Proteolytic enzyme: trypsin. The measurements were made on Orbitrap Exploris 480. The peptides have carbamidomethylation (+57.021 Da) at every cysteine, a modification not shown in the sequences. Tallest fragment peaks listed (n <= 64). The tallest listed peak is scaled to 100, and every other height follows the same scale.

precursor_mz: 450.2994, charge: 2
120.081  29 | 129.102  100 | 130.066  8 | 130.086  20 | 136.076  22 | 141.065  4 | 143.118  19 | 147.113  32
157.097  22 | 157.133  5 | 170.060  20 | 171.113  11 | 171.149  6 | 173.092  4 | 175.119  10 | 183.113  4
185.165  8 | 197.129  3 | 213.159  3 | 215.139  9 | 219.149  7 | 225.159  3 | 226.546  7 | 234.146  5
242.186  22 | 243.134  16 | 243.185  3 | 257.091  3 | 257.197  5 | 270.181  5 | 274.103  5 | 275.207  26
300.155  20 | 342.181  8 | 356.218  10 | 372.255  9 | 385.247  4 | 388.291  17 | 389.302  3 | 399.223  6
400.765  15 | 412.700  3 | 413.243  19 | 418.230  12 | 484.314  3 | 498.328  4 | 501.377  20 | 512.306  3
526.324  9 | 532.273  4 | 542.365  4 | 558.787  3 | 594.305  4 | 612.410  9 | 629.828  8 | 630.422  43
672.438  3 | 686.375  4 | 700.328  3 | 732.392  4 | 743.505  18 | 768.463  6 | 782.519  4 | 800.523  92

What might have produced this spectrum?
VGIEILKK (near certain, 99%)

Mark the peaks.
129.102  a2
130.086  y1-NH3
143.118  GI-CO internal
147.113  y1
157.097  b2
171.113  GI internal
215.139  IE-CO internal
242.186  a3
243.134  IE internal
257.197  y2-H2O
270.181  b3
275.207  y2
300.155  GIE internal
356.218  IEI internal
372.255  y6(2+)
388.291  y3
399.223  b4
400.765  y7(2+)
484.314  a5
501.377  y4
512.306  b5
612.410  y5-H2O
630.422  y5
743.505  y6
782.519  y7-H2O
800.523  y7

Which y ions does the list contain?
y1, y2, y3, y4, y5, y6 and y7.

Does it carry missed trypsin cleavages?
1, on the C-terminal side of K7.

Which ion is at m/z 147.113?
What appears at m/z 147.113 is y1, namely the last residue (K), charge 1+.